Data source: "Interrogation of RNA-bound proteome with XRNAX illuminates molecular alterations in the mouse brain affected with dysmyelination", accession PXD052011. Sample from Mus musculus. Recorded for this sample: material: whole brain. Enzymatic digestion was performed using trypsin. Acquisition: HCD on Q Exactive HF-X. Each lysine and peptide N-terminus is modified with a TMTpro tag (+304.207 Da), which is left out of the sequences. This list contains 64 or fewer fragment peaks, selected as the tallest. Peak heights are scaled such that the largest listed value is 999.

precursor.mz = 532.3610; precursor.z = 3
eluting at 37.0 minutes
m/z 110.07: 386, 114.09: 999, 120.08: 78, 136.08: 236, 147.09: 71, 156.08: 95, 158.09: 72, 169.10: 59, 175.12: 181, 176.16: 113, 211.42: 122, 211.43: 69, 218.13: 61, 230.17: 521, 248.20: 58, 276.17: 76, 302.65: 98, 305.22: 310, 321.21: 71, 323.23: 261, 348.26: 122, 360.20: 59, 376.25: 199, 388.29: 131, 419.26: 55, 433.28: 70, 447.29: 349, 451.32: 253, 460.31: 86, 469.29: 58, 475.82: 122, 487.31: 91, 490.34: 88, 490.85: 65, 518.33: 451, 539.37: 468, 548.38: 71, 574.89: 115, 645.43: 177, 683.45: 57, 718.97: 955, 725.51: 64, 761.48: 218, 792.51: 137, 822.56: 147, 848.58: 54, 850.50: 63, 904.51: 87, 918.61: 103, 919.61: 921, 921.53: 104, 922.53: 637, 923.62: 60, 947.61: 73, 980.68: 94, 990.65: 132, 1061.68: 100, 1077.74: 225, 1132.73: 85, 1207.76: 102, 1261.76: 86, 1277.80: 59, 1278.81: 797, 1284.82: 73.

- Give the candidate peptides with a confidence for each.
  {"AAAPPKK": "high"}

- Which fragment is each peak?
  {"y(4)++": 539.37, "b(3)+": 518.33, "b(2)+": 447.29, "cleaved tag": 305.22, "y(1)+": 451.32, "y(4)+": 1077.74, "b(1)+": 376.25, "a(1)+": 348.26, "y(5)++": 574.89, "y(3)+": 980.68, "a(3)+": 490.34, "y(3)++": 490.85}

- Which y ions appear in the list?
  y1, y3, y4 and y5.

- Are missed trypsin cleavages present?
  Yes; the enzyme missed 1, after K6.

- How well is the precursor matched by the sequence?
  m/z calculated: 532.3535. Resulting error: +14.0 ppm.